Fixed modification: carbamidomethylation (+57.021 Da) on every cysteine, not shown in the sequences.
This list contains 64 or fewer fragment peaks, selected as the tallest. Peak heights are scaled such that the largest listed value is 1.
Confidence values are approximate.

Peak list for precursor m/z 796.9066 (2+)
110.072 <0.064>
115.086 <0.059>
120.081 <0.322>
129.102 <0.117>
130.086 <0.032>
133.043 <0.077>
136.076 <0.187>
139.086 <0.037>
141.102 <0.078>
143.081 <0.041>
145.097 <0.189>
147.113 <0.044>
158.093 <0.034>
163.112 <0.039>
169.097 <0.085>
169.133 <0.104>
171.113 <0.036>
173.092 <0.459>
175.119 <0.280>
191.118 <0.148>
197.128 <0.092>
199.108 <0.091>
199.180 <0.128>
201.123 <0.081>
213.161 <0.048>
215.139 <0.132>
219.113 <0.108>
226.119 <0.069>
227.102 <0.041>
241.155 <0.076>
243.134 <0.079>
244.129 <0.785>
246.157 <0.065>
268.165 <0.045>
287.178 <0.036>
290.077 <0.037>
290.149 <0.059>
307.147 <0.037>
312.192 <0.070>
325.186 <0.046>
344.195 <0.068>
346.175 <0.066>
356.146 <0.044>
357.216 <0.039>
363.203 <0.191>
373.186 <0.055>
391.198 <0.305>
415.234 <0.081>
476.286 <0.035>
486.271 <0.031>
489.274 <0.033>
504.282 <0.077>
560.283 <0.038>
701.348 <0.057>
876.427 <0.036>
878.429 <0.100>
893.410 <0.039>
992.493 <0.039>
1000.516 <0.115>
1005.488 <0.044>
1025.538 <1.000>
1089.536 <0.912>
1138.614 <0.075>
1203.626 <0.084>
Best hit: TAAFLPVQEM[Oxidation]SINR, 0.99
PTMs: oxidation on M10
Chemical formula: C69H113N19O22S
Theoretical neutral mass: 1591.8028 Da
Fragment annotation:
1025.54 → y9-CH4SO
1089.54 → y9
244.13 → b3
173.09 → b2
120.08 → imm(F)
391.20 → b4
175.12 → y1
363.20 → a4
145.10 → a2
191.12 → int(AF-CO)
219.11 → int(AF)
169.13 → int(PV-CO)
197.13 → int(PV)
201.12 → int(SI)
504.28 → b5
226.12 → b3-H2O
115.09 → int(AA-CO)
290.15 → int(AAF)
373.19 → b4-H2O
325.19 → int(PVQ)
143.08 → int(AA)
893.41 → y7
476.29 → a5
158.09 → y1-NH3
489.27 → y4
486.27 → b5-H2O

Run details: Sampled organism(s): Synechococcus elongatus PCC 7942 = FACHB-805. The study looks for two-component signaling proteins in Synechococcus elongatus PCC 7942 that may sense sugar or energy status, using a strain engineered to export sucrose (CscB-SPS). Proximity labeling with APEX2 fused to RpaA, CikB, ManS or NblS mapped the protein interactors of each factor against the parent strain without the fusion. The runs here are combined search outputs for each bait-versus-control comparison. Conditions of this sample: strain: PCC 7942; material: cells; genotype: sucrose export strain (CscB-SPS); extract: streptavidin-enriched biotinylated proteins; comparison: RpaA-APEX2 bait versus parent strain without fusion. The digest was prepared with trypsin. Spectra were acquired on Q Exactive. Fragments with a clear isotope pattern were recalculated as singly charged ions.